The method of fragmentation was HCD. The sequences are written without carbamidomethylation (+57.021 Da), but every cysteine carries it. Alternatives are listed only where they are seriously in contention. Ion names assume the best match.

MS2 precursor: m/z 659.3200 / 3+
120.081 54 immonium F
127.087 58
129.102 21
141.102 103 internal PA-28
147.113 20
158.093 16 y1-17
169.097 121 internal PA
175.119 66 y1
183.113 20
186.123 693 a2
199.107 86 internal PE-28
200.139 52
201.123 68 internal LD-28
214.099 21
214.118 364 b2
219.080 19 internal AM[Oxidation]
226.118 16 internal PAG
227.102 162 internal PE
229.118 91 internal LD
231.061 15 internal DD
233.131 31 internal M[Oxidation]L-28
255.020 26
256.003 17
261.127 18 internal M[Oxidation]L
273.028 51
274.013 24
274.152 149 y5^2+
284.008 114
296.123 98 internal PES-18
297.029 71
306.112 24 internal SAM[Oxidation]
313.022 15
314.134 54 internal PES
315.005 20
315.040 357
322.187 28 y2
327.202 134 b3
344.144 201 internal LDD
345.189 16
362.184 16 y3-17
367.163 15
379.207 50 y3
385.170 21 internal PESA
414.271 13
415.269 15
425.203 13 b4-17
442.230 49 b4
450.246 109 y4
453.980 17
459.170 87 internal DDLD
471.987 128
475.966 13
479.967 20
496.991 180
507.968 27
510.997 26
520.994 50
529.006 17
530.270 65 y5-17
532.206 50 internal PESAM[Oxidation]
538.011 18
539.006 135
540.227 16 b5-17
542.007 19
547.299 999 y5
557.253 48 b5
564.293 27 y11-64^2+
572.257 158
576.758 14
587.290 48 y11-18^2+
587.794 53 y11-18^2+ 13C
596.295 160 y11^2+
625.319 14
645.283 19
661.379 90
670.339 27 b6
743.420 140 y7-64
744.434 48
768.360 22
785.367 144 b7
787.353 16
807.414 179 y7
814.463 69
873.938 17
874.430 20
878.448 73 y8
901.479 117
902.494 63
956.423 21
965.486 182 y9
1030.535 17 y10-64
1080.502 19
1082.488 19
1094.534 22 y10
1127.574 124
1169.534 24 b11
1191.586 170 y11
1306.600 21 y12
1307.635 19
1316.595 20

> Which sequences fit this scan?
NVLDDLDPESAM[Oxidation]LPAGFR
Chance of being right: 0.99

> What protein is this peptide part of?
Tropomodulin-2 (TMOD2, Q9NZR1), residues 34 to 51.

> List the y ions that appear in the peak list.
y1, y2, y3, y4, y5, y7, y8, y9, y10, y11 and y12.

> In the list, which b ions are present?
b2, b3, b4, b5, b6, b7 and b11.

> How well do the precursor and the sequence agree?
m/z calculated: 659.3192. Resulting error: +1.3 ppm.